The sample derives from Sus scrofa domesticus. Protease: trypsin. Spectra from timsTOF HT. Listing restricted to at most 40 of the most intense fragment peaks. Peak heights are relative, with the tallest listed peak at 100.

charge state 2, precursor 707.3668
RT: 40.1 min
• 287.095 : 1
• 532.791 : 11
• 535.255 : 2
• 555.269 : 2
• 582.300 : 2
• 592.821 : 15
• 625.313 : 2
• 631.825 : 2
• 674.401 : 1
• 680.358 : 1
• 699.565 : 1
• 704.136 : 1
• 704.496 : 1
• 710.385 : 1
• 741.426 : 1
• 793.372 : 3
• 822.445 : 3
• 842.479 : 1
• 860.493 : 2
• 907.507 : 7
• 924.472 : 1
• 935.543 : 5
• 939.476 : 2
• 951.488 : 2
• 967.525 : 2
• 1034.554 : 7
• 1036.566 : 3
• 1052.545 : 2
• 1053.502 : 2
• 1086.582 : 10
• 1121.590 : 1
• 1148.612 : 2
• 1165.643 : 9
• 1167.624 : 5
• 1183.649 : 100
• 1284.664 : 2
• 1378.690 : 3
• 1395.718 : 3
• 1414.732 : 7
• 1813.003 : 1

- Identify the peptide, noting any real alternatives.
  {"ETPPEWKALLET": "99%"}

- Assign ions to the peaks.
  1183.649: y10, 1086.582: y9, 1165.643: b10, 860.493: y7, 1284.664: y11, 1148.612: b10-NH3, 1052.545: b9, 842.479: y7-H2O, 674.401: y6

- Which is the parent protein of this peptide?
  Fibrinogen alpha chain (A0A8D1JIP8), residues 244 to 255; the same sequence is also encoded elsewhere (other genes: 16).